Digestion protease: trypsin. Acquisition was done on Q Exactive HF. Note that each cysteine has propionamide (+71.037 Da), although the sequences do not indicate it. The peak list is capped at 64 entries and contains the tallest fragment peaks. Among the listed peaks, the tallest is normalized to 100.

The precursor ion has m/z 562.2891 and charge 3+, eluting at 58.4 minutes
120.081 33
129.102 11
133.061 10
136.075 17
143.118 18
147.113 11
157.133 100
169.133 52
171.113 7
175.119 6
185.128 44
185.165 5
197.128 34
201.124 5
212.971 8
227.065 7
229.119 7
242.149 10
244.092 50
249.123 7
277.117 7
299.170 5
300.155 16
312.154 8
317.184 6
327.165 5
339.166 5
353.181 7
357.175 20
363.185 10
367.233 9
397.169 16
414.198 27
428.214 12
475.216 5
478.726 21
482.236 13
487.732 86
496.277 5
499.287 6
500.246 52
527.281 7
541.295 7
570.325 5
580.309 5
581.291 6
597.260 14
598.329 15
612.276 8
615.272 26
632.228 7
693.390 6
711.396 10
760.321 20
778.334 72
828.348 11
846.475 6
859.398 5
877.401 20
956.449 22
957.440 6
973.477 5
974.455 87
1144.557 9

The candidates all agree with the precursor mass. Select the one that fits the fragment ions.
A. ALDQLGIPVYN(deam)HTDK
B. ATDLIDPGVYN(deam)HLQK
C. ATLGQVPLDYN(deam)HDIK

Answer: A

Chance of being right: 99%
Peaks accounted for:
* 129.102 = y1-H2O
* 136.075 = imm. Y
* 143.118 = internal-LG-CO
* 147.113 = y1
* 157.133 = a2
* 169.133 = internal-PV-CO
* 171.113 = internal-LG
* 185.128 = b2
* 197.128 = internal-PV
* 201.124 = internal-LD-CO
* 229.119 = internal-LD
* 242.149 = internal-QL
* 244.092 = internal-DQ
* 299.170 = internal-QLG
* 300.155 = b3
* 357.175 = internal-LDQ
* 363.185 = y3
* 367.233 = internal-GIPV
* 414.198 = internal-DQLG
* 428.214 = b4
* 475.216 = internal-PVYN(deam)
* 478.726 = y8-H2O²⁺
* 482.236 = y4-H2O
* 487.732 = y8²⁺
* 500.246 = y4
* 541.295 = b5
* 580.309 = b6-H2O
* 581.291 = b6-NH3
* 597.260 = y5-H2O
* 612.276 = internal-PVYN(deam)H
* 615.272 = y5
* 693.390 = b7-H2O
* 711.396 = b7
* 760.321 = y6-H2O
* 778.334 = y6
* 859.398 = y7-H2O
* 877.401 = y7
* 956.449 = y8-H2O
* 974.455 = y8
* 1144.557 = y10